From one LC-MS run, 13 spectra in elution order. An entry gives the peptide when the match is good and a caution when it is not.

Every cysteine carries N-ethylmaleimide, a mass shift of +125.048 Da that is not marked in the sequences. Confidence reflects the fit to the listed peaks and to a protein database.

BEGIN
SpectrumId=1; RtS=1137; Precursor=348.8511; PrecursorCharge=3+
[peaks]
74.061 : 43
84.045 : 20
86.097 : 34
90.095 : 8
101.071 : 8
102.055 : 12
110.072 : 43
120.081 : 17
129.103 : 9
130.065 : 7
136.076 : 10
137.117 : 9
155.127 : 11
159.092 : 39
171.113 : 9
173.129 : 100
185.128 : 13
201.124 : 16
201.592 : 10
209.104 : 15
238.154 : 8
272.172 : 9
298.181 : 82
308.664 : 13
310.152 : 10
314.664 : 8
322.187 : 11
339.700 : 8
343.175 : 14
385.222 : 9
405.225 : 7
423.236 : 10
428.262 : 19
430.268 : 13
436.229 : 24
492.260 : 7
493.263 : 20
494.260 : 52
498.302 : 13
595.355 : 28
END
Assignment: HATLWNHR(+10.01)
Probability correct: 85%
Theoretical neutral mass: 1043.5289 Da
Observed mass: 1043.531 Da
Marked peaks: imm. T at 74.061; imm. L/I at 86.097; imm. H at 110.072; imm. W at 159.092; y1 at 185.128; b2 at 209.104; b3 at 310.152; y2 at 322.187; precursor-NH3+++ at 343.175; b4-H2O at 405.225; b4 at 423.236; y3 at 436.229

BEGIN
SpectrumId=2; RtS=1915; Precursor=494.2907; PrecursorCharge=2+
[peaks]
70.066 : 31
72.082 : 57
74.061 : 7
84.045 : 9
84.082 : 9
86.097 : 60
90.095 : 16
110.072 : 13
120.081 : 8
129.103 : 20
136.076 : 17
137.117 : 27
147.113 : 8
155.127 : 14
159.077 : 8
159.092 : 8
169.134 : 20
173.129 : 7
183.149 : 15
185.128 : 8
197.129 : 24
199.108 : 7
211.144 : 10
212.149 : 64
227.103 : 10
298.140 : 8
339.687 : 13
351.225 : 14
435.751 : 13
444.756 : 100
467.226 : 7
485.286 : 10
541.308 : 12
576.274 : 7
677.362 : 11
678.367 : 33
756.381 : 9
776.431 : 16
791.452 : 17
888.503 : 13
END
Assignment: VPIHTLDGK(+8.01)
Probability correct: 99%
Theoretical neutral mass: 986.5640 Da
Observed mass: 986.567 Da
Marked peaks: imm. P at 70.066; imm. V at 72.082; imm. T at 74.061; imm. L/I at 86.097; imm. H at 110.072; y1-H2O at 137.117; y1 at 155.127; a2 at 169.134; int. PI-CO at 183.149; b2 at 197.129; int. PI at 211.144; y2 at 212.149; y6++ at 339.687; y8-H2O++ at 435.751; y8++ at 444.756; int. HTLD at 467.226; precursor-H2O++ at 485.286; y5 at 541.308; int. PIHTLD at 677.362; y6 at 678.367; b7 at 776.431; y7 at 791.452; y8 at 888.503

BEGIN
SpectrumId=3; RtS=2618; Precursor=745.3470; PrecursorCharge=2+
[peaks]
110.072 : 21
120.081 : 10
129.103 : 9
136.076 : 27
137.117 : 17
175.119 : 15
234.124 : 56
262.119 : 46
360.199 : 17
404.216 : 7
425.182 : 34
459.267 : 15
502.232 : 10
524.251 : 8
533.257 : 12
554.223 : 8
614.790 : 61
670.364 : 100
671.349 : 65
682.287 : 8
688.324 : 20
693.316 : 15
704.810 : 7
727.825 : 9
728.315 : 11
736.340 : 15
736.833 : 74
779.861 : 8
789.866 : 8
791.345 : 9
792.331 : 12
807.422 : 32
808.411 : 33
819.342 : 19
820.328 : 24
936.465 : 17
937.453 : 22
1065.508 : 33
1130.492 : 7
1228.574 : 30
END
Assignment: NFYQ(+0.98)EHPNVANR
Probability correct: 95%
Theoretical neutral mass: 1488.6746 Da
Observed mass: 1488.679 Da
Marked peaks: imm. H at 110.072; imm. F at 120.081; imm. Y at 136.076; y1 at 175.119; a2 at 234.124; b2 at 262.119; y3 at 360.199; y7++ at 404.216; b3 at 425.182; y4 at 459.267; y9-H2O++ at 524.251; y9++ at 533.257; b4 at 554.223; y10++ at 614.790; y6 at 670.364; y11++ at 688.324; precursor-H2O++ at 736.340; precursor-NH3++ at 736.833; a6 at 792.331; y7 at 807.422; b6 at 820.328; y8 at 936.465; y9 at 1065.508; b9 at 1130.492; y10 at 1228.574

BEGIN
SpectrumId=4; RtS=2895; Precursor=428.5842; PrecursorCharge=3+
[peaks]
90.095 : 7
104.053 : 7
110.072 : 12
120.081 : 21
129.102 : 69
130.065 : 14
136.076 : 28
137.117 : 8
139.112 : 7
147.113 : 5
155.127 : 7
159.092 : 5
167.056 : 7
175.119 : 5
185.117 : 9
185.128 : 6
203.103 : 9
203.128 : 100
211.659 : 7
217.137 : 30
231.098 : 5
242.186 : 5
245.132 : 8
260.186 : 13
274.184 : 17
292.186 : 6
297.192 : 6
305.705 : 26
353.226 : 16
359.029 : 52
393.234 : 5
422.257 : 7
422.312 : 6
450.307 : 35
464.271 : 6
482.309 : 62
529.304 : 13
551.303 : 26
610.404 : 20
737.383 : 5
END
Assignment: LR(+10.01)GLPWSATHK(+8.01)
Probability correct: 99%
Theoretical neutral mass: 1282.7265 Da
Observed mass: 1282.731 Da
Marked peaks: imm. H at 110.072; y1-H2O at 137.117; y1 at 155.127; imm. W at 159.092; b5++ at 274.184; y2 at 292.186; y3 at 393.234; a4 at 422.312; b4 at 450.307; y4 at 464.271; y5 at 551.303; y6 at 737.383

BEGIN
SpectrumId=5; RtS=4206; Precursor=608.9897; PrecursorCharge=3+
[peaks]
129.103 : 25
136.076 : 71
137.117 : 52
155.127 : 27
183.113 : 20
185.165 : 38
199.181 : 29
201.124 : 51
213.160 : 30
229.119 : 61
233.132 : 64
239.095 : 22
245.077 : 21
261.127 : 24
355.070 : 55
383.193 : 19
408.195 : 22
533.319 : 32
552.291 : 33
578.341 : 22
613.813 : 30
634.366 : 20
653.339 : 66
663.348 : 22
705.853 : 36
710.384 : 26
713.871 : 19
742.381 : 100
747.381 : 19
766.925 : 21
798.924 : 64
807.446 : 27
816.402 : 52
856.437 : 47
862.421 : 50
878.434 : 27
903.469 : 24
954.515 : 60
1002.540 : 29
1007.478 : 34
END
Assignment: IDIGTVNGGK(+8.01)PAFTGM(+15.99)SK(+8.01)
Probability correct: 99%
Theoretical neutral mass: 1823.9422 Da
Observed mass: 1823.947 Da
Marked peaks: y1-H2O at 137.117; y1 at 155.127; a2 at 201.124; b2 at 229.119; y7++ at 383.193; y12++ at 613.813; y13++ at 663.348; y15-CH4SO++ at 710.384; y14++ at 713.871; y15++ at 742.381; y16-CH4SO++ at 766.925; y16++ at 798.924; y17++ at 856.437; y8 at 862.421

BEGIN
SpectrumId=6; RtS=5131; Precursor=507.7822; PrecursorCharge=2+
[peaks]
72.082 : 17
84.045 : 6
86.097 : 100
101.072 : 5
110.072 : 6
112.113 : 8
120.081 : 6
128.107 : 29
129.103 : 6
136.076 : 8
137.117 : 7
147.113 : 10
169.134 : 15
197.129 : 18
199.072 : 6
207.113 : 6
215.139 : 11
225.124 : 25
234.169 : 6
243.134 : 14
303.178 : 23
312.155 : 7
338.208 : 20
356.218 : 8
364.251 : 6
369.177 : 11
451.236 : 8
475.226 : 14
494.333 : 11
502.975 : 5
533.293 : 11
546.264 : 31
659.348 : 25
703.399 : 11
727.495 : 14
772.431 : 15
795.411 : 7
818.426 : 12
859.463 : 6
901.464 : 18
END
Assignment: unidentified
Observed mass: 1013.550 Da

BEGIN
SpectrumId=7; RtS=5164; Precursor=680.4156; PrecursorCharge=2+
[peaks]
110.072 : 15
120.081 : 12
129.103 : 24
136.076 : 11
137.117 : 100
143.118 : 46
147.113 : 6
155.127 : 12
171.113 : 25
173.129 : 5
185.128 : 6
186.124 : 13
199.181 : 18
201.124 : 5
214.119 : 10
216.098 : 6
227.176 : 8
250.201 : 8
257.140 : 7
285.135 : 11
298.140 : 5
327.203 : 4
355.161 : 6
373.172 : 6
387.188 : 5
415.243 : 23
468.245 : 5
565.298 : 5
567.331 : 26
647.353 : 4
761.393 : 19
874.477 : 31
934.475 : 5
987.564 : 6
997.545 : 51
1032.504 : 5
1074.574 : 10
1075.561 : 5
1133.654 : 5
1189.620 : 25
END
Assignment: LLK(+8.01)PDGISIPYK(+8.01)
Probability correct: 65%
Observed mass: 1358.817 Da
Marked peaks: imm. Y at 136.076; y1-H2O at 137.117; y1 at 155.127; a2 at 199.181; b2 at 227.176; int. DGIS at 373.172; y3 at 415.243; y10++ at 567.331; y9 at 997.545; y10 at 1133.654

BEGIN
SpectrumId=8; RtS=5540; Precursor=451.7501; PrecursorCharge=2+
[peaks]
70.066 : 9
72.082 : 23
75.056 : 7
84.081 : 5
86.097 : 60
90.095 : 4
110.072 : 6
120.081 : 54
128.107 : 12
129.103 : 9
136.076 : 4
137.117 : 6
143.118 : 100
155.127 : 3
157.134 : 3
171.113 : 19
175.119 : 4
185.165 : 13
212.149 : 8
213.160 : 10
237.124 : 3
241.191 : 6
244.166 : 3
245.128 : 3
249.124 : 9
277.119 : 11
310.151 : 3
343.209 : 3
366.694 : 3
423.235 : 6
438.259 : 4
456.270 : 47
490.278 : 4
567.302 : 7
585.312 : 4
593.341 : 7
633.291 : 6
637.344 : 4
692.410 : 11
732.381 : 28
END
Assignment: GIFEPFGK(+8.01)
Probability correct: 99%
Theoretical neutral mass: 901.4789 Da
Observed mass: 901.486 Da
Marked peaks: imm. P at 70.066; imm. L/I at 86.097; imm. F at 120.081; y1-H2O at 137.117; a2 at 143.118; y1 at 155.127; b2 at 171.113; y2 at 212.149; int. PF at 245.128; int. FE-CO at 249.124; int. FE at 277.119; y6++ at 366.694; y7++ at 423.235; y4-H2O at 438.259; y4 at 456.270; y5-H2O at 567.302; y5 at 585.312; y6 at 732.381

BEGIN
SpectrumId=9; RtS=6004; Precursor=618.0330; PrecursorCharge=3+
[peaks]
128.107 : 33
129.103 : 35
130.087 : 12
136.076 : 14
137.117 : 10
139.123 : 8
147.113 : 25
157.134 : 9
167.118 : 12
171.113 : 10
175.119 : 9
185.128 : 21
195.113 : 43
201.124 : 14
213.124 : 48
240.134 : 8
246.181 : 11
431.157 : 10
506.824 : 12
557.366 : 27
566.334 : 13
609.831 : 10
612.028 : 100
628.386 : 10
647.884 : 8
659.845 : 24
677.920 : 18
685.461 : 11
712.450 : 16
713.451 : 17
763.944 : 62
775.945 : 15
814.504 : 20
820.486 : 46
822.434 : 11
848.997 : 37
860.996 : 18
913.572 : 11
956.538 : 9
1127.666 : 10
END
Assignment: (+42.01)-LGLGDVKDVVEKPTIVK
Probability correct: 80%
Observed mass: 1851.077 Da
Marked peaks: a1 at 128.107; y1-H2O at 129.103; y1-NH3 at 130.087; y1 at 147.113; int. GL at 171.113; a2 at 185.128; b2-H2O at 195.113; b2 at 213.124; y2 at 246.181; y9++ at 506.824; y5 at 557.366; y16+++ at 566.334; precursor-H2O+++ at 612.028; y11++ at 628.386; y12++ at 677.920; y6 at 685.461; y14++ at 763.944; y7 at 814.504; y15++ at 820.486; b8-H2O at 822.434; y16++ at 848.997; y8 at 913.572; y10 at 1127.666

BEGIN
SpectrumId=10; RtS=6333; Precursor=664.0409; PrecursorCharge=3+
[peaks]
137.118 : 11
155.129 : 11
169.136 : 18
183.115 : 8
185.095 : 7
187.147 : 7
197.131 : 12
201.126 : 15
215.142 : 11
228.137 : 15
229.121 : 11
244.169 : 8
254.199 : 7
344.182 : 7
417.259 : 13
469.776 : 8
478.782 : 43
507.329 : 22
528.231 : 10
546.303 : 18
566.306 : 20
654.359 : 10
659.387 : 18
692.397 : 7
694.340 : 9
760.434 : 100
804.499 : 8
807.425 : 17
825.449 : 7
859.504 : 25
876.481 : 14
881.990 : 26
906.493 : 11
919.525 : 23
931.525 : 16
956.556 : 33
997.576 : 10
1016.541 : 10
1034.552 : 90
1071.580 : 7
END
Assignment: GAVLR(+10.01)PSLDDPVTIEYVK(+8.01)
Probability correct: 99%
Theoretical neutral mass: 1989.0902 Da
Observed mass: 1989.101 Da
Marked peaks: y1-H2O at 137.118; y1 at 155.129; b3 at 228.137; y2 at 254.199; int. TIE at 344.182; y3 at 417.259; y8-H2O++ at 469.776; y8++ at 478.782; b5 at 507.329; int. PSLDD at 528.231; y4 at 546.303; b11++ at 566.306; y5 at 659.387; y6 at 760.434; b8 at 804.499; y14++ at 825.449; y7 at 859.504; y15++ at 881.990; b9 at 919.525; y16++ at 931.525; y8 at 956.556; b10-H2O at 1016.541; b10 at 1034.552; y9 at 1071.580

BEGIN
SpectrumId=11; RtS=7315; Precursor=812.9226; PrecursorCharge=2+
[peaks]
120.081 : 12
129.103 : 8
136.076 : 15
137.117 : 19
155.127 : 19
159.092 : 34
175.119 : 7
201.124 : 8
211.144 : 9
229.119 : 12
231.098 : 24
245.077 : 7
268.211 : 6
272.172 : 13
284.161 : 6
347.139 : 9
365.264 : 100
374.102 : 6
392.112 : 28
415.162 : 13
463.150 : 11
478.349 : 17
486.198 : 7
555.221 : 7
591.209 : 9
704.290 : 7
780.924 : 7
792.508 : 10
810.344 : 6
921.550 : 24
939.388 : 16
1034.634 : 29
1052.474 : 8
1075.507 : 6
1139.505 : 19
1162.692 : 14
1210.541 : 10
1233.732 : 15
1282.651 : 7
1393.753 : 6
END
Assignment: DEM(+15.99)AQLENSLLPLK(+8.01)
Probability correct: 99%
Theoretical neutral mass: 1623.8269 Da
Observed mass: 1623.831 Da
Marked peaks: y1-H2O at 137.117; y1 at 155.127; int. SL at 201.124; int. LP at 211.144; b2 at 245.077; y2 at 268.211; int. M(+15.99)AQ at 347.139; y3 at 365.264; b3-H2O at 374.102; b3 at 392.112; b4 at 463.150; y4 at 478.349; b5 at 591.209; b6 at 704.290; precursor-CH4SO++ at 780.924; y7 at 792.508; y8 at 921.550; y9 at 1034.634; y10 at 1162.692; y11 at 1233.732

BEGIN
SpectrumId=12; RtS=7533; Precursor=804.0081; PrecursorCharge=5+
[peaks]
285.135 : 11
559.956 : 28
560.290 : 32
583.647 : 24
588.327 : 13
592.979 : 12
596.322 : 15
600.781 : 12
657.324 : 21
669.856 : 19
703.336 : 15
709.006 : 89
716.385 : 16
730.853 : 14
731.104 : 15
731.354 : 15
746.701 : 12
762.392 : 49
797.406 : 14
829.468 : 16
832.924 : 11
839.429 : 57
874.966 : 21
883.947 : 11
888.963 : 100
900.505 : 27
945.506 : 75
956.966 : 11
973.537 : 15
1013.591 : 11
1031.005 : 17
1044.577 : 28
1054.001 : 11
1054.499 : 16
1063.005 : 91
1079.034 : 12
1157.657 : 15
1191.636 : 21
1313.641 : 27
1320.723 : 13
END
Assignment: HFVIHENEGHLPLPGVLPDM(+15.99)TANTDSYIALQHIYR picked at isotope +2
Probability correct: 90%
Theoretical neutral mass: 4012.9894 Da
Observed mass: 4015.004 Da (M+2 peak)
Marked peaks: b2 at 285.135; b15+++ at 559.956; b15+++ 13C at 560.290; y4 at 588.327; b16+++ at 592.979; b10++ at 600.781; b11++ at 657.324; y18+++ at 709.006; y5 at 716.385; y19+++ at 746.701; b13++ at 762.392; y13++ at 797.406; y6 at 829.468; y14++ at 832.924; b15++ at 839.429; b16++ at 888.963; y7 at 900.505; b17++ at 945.506; y16++ at 956.966; y8 at 1013.591; y18-CH4SO++ at 1031.005; y18-H2O++ at 1054.001; y18-NH3++ at 1054.499; y18++ at 1063.005; b11 at 1313.641

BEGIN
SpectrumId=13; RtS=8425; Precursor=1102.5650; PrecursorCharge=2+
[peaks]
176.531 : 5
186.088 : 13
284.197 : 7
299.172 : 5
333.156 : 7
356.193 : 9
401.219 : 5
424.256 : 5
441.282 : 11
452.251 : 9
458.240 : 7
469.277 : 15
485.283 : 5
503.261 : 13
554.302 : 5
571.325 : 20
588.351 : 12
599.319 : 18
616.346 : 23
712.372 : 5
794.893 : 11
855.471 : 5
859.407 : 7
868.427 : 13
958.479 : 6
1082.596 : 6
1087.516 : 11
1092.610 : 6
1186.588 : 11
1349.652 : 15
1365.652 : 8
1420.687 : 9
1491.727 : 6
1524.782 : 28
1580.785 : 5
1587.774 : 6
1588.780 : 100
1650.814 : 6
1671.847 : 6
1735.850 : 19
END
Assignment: GQIGLFPAAYVEVM(+15.99)SAAEAQK(+8.01)
Probability correct: 99%
Theoretical neutral mass: 2203.1075 Da
Observed mass: 2203.115 Da
Marked peaks: b2 at 186.088; int. IGL at 284.197; b3 at 299.172; b4 at 356.193; a5 at 441.282; b5-NH3 at 452.251; b5 at 469.277; y5 at 554.302; a6 at 588.351; b6-NH3 at 599.319; b6 at 616.346; y7 at 712.372; y15++ at 794.893; b9 at 855.471; y8 at 859.407; y16++ at 868.427; y9 at 958.479; y10 at 1087.516; y11 at 1186.588; y12 at 1349.652; y13 at 1420.687; y14 at 1491.727; y15-CH4SO at 1524.782; y15 at 1588.780; b16 at 1650.814; y16-CH4SO at 1671.847; y16 at 1735.850

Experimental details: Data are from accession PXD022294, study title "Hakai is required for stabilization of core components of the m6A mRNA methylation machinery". Origin (species): Drosophila melanogaster. Experimental condition: strain: S2R+; material: cells; silac mix: Hakai knockdown (heavy) vs lacZ control knockdown (light), forward. The protease used was trypsin. Which instrument and fragmentation? Q Exactive Plus and HCD.